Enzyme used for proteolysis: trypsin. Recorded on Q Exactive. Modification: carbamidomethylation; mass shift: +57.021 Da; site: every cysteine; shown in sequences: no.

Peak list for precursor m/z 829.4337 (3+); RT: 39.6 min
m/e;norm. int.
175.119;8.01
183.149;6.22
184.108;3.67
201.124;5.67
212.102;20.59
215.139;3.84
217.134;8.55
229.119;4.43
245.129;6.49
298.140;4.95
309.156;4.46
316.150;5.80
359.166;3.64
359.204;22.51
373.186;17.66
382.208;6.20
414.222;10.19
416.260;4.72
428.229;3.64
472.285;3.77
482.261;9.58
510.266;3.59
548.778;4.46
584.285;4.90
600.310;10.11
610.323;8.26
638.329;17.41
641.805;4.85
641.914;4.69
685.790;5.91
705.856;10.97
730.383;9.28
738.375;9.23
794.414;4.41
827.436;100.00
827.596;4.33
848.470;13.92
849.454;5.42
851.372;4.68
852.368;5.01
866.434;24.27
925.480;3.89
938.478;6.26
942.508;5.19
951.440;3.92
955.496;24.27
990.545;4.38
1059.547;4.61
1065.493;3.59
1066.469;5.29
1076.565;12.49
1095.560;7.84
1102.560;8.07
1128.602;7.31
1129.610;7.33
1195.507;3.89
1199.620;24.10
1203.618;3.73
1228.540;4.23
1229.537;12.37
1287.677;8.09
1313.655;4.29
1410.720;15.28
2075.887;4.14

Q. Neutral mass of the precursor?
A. Multiplying (m/z − 1.00728) by 3 gives a neutral mass of 2485.279 Da.

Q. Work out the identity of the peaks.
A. 175.119: y1+, 416.260: y3+, 730.383: y6+, 827.436: y7+, 414.222: y7++, 955.496: y8+, 1102.560: y9+, 1199.620: y10+, 600.310: y10++, 1313.655: y11+, 1410.720: y12+, 705.856: y12++, 229.119: b2+, 482.261: b5+, 610.323: b6+, 738.375: b7+, 866.434: b8+, 1076.565: b10+, 1287.677: b12+, 938.478: y8-NH3+, 1059.547: b10-NH3+, 201.124: a2+, 184.108: int PN-CO, 212.102: int PN, 217.134: int PF-CO, 245.129: int PF, 309.156: int PNP, 373.186: int PFQ, 382.208: int PGVQ, 510.266: int PGVQQ, 584.285: int PNPFQ, 638.329: int PGVQQQ

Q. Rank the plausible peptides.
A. LDPGVQQQPLPNPFQPGQEQLR (0.99)

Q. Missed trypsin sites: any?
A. No missed sites.

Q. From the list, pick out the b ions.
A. b2, b5, b6, b7, b8, b10 and b12.

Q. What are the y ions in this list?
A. y1, y3, y6, y7, y8, y9, y10, y11 and y12.

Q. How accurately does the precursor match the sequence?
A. The error is +3.2 ppm, given a calculated m/z of 829.4311.